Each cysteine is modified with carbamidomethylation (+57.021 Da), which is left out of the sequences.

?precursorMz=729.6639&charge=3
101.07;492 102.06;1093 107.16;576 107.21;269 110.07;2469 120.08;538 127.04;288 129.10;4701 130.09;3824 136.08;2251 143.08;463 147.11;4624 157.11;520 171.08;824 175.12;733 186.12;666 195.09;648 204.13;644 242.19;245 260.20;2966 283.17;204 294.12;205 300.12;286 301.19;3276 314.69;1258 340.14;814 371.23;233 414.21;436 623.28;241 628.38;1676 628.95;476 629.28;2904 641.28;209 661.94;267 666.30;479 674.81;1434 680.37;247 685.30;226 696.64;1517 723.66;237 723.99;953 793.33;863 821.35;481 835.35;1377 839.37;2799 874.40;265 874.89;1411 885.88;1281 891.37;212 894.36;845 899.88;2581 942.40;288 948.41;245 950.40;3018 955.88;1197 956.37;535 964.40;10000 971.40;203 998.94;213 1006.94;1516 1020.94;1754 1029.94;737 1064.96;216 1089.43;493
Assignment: RQEFYDQCQREEEELK
Probability: 0.90
Theoretical neutral mass: 2185.9698 Da; Precursor mass error: +0.0 ppm; Explained intensity: 63%; Backbone bonds with an ion: 6 of 15; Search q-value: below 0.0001; Protein match: Septin-14 (SEPTIN14, Q6ZU15); Taxon: Homo sapiens; Precursor neutral mass: 2185.970 Da
What each peak is:
101.07 imm(Q)
102.06 imm(E)
120.08 imm(F)
129.10 y1-H2O
130.09 y1-NH3
136.08 imm(Y)
147.11 y1
242.19 y2-H2O
260.20 y2
371.23 y3-H2O
414.21 b3
666.30 y10-NH3^2
674.81 y10^2
723.66 precursor-H2O^3
723.99 precursor-NH3^3
821.35 b6-H2O
835.35 b12^2
839.37 b6
891.37 b13-NH3^2
899.88 b13^2
950.40 b7-NH3
955.88 b14-NH3^2
964.40 b14^2
1006.94 y15-H2O^2
1020.94 b15^2

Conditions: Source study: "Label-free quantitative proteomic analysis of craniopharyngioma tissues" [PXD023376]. Derived from Homo sapiens. Label-free proteomic comparison of the two craniopharyngioma subtypes, adamantinomatous (ACP) and papillary (PCP), using frozen tumor tissue. Six ACP and six PCP tumors were each analysed by single-run LC-MS/MS to find subtype-associated protein changes. Experimental condition: material: tumor tissue; clinical group: adamantinomatous craniopharyngioma. The protease here was trypsin. Acquisition details: instrument Q Exactive Plus, fragmentation HCD.